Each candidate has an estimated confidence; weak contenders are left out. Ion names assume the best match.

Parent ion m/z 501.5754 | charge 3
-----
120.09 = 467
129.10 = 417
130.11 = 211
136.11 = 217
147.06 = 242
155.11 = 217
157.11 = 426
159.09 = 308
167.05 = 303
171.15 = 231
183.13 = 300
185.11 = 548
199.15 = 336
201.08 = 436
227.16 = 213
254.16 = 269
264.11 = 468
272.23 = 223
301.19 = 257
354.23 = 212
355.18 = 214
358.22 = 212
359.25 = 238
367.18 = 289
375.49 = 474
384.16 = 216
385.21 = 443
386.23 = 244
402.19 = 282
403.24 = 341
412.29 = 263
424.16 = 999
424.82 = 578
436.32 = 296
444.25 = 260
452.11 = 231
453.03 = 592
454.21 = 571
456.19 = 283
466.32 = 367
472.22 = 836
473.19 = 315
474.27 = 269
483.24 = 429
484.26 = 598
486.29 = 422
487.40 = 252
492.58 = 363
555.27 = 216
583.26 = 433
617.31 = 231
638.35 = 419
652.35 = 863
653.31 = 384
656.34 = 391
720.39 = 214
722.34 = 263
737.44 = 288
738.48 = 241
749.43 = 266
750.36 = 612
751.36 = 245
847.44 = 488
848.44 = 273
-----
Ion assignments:
ion	m/z
y(1) +K	147.06
y(4) +PLE	486.29
y(5) +S(+79.97)	653.31
y(6) +P	750.36
y(7) +P	847.44
y(7)²⁺	424.16
b(2) +SP	185.11
b(3) +S	272.23
b(4) +L	385.21
b(5) +S	472.22
b(7) +PS	656.34
y(1)-H2O	129.10
y(5)-H3PO4	555.27
y(6)-H3PO4	652.35
y(7)-H3PO4	749.43
b(2)-H2O	167.05
b(3)-H2O	254.16
b(4)-H2O	367.18
a(2)	157.11
a(5)	444.25
b(5) iso1	473.19
y(6) iso1	751.36
y(7) iso1	848.44
Likeliest peptide: SPSLSPSPPS(+79.97)PLEK
ID confidence: very high
Other possibilities: none
Calculated mass: 1501.7065 Da
Intensity explained: 42%
Bond coverage: 9 of 13
Source protein: Microtubule-associated protein 1B (MAP1B, P46821)
Protein's organism: Homo sapiens

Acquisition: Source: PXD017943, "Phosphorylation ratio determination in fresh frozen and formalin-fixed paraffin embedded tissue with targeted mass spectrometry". The sample originates from Homo sapiens. The sample: material: fresh frozen brain tissue; clinical group: normal brain. The data come from Orbitrap Fusion Lumos. Fragments were measured at unit resolution, so match them within 0.5 m/z.